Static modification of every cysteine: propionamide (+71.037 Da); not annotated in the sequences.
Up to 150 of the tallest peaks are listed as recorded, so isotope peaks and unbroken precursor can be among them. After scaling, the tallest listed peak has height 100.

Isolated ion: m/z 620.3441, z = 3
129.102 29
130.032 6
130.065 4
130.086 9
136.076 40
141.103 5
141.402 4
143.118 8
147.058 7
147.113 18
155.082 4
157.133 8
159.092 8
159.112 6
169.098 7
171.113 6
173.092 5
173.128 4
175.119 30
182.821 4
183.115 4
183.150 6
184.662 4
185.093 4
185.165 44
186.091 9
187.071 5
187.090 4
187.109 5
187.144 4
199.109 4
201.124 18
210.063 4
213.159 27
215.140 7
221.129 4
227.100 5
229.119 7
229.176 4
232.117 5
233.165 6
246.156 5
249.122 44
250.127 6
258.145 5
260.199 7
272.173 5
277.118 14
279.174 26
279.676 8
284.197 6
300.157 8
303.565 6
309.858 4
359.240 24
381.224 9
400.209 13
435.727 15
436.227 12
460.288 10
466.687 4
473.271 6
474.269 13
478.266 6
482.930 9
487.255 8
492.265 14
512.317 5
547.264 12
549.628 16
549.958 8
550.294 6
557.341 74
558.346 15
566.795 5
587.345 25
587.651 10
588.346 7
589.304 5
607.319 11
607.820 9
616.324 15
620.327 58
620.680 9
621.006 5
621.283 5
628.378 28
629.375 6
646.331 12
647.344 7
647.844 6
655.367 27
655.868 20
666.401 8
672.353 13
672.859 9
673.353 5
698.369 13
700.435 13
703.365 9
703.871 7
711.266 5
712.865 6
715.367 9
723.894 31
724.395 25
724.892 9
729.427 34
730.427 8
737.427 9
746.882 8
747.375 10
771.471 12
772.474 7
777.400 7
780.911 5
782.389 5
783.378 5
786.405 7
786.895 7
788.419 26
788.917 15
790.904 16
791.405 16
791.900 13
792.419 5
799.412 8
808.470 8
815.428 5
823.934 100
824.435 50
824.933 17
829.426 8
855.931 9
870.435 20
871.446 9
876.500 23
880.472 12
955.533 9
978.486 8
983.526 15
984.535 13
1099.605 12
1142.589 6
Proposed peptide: unidentified
Observed mass: 1858.010 Da

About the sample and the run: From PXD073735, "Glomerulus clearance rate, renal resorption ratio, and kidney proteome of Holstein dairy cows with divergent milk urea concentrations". Biological source: Bos taurus. Sample details: strain: German Holstein; material: kidney cortex and medulla; medium: total mixed ration, 15% crude protein. Digest: trypsin. Data were collected on Q Exactive HF.